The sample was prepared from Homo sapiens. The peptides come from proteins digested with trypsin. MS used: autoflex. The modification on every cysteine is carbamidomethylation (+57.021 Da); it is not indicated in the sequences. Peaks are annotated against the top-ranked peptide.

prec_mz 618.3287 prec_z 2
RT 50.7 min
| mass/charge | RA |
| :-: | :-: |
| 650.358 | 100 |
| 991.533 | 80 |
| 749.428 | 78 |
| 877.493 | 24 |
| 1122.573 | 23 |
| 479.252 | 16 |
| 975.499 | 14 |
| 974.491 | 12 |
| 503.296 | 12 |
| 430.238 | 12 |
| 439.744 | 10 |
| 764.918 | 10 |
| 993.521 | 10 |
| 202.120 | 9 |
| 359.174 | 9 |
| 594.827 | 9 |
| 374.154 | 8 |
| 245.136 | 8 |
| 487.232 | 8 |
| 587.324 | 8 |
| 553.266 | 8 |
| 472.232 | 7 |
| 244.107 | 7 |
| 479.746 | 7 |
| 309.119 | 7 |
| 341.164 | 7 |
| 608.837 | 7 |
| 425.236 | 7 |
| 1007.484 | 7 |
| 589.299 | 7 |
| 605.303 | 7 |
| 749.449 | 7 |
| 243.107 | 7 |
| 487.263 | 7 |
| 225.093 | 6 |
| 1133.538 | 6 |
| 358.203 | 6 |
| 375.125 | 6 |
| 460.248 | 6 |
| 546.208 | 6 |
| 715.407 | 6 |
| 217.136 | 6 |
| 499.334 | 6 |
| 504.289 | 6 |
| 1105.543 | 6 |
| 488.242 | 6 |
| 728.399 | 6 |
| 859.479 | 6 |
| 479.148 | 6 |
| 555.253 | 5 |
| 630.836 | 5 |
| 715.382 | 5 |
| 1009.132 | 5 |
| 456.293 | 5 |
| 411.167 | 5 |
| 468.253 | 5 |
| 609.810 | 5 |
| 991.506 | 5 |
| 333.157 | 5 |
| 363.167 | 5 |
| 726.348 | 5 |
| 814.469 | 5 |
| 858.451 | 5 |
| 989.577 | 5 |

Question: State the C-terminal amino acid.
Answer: Arginine [R].

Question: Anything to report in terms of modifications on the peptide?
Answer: No, none to report.

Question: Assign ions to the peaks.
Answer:
- y(4), 503.30
- y(5) +F, 650.36
- y(6) +V, 749.43
- y(7) +Q, 877.49
- y(8) +N, 991.53
- y(9) +M, 1122.57
- b(2) +IM, 245.14
- b(3) +N, 359.17
- b(4) +Q, 487.23
- y(3)-NH3, 358.20
- y(7)-H2O, 859.48
- y(7)-H2O++, 430.24
- y(8)-NH3, 974.49
- y(8)-H2O++, 487.26
- y(9)-NH3, 1105.54
- y(9)-NH3++, 553.27
- b(3)-H2O, 341.16
- a(2), 217.14
- precursor-NH3++, 609.81
- internal NQ, 243.11
- internal FQS, 363.17
- y(8)-NH3 iso1, 975.50

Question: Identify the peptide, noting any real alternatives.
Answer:
#1 IMNQVFQSLR (confidence 99%)